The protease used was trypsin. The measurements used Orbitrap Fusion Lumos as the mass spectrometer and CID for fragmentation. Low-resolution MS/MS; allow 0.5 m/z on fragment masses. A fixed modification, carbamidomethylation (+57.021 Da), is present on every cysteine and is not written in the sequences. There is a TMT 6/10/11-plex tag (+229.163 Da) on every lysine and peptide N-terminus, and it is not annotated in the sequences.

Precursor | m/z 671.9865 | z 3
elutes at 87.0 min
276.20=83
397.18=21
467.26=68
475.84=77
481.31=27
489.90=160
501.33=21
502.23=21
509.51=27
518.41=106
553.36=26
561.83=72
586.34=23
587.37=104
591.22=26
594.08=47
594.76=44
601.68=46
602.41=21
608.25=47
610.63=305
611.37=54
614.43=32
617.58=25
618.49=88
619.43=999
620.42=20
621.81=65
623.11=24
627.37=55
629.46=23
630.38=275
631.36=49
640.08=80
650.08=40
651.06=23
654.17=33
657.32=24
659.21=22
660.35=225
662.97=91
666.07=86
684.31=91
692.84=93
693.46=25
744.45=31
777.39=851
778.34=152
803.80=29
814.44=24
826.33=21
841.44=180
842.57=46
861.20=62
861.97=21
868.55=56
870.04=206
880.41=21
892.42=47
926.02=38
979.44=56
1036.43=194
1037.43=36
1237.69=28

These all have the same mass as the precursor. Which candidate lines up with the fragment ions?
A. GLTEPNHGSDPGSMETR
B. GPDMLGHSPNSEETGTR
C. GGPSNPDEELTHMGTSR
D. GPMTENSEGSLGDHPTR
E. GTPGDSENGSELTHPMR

A: GLTEPNHGSDPGSMETR. b and y ion matches: 17 for A, 7 for B, 2 for C, 2 for D and 2 for E.

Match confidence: 0.99
Fragment ions: y2 at 276.20, y7 at 777.39, y8 at 892.42, y9 at 979.44, y10 at 1036.43, y11^2 at 587.37, y13^2 at 692.84, b3 at 501.33, b4 at 630.38, b6 at 841.44, b7^2 at 489.90, b8^2 at 518.41, b9^2 at 561.83, b10 at 1237.69, b10^2 at 619.43, b15^2 at 870.04, b10-H2O^2 at 610.63, a4 at 602.41, parent-H2O^3 at 666.07, b4 M+1 at 631.36, y7 M+1 at 778.34, b6 M+1 at 842.57, y10 M+1 at 1037.43